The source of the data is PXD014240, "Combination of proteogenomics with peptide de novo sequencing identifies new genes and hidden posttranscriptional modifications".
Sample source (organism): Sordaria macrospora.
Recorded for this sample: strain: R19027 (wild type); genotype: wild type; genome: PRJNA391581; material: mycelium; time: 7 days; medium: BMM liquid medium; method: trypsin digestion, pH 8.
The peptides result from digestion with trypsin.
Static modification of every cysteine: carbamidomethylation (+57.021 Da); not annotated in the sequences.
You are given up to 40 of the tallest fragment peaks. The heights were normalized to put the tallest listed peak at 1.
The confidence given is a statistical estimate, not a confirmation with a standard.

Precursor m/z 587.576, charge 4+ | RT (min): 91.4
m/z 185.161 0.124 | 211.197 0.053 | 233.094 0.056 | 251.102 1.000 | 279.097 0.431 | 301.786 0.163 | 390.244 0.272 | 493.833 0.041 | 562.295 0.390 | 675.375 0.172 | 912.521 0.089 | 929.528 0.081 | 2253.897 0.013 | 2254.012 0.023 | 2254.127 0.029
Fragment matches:
251.102,a2
279.097,b2
562.295,y5
390.244,y3
675.375,y6
Match: DYVLSCGALRPLLTLLGDSRK
Confidence in the match: 0.60
Could also be: none of these 0.40
Observed mass: 2346.275 Da